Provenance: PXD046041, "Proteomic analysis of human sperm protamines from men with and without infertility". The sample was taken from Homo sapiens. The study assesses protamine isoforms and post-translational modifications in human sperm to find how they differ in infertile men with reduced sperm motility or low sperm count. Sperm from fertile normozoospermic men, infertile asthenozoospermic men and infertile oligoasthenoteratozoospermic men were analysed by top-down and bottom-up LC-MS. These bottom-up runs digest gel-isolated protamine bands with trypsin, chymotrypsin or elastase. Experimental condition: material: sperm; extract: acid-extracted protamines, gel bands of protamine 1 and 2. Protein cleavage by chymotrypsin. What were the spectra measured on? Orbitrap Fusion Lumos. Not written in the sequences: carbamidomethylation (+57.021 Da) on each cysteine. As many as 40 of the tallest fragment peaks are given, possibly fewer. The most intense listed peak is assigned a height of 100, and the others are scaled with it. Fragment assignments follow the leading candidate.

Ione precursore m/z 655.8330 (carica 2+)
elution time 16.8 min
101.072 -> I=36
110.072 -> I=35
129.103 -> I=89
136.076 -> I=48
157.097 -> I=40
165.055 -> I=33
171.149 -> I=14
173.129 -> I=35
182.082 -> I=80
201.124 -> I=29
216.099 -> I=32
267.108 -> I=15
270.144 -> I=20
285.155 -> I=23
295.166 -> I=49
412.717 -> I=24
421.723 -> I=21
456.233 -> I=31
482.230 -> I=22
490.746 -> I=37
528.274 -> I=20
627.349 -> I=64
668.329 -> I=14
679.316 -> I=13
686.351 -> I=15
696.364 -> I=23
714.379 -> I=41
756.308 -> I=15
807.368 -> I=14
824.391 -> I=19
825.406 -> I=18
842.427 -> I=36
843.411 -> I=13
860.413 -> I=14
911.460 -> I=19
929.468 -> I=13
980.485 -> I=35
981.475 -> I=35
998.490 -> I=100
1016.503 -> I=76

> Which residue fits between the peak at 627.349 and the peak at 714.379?
Between the peaks lies a gap of 87.030, matching serine (S), for which the residue mass is 87.032.

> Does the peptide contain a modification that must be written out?
No modification to report.

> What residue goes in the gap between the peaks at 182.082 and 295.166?
They sit 113.084 apart, and that matches leucine or isoleucine (L/I) (residue mass 113.084).

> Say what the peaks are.
y(1) at 182.082, y(2) at 295.166, b(2) at 157.097, b(3) at 285.155, b(5) at 528.274, b(6) at 627.349, b(7) at 714.379, b(8)^2+ at 421.723, b(9) at 929.468, b(10) at 1016.503, b(7)-H2O at 696.364, b(8)-NH3 at 825.406, b(8)-H2O^2+ at 412.717, b(9)-H2O at 911.460, b(9)-H2O^2+ at 456.233, b(10)-H2O at 998.490, a(2) at 129.103, internal-SI-CO at 173.129, internal-SI at 201.124, internal-SQ at 216.099, imm(Q) at 101.072, imm(Y) at 136.076

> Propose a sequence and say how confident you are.
GVQKDVSQSSIY
Certainty: high
Could also be: nothing close

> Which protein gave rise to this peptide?
Semenogelin-1 (SEMG1, P04279), residues 304 to 315.

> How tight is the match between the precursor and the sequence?
Error 0.0 ppm vs. calculated m/z 655.8330.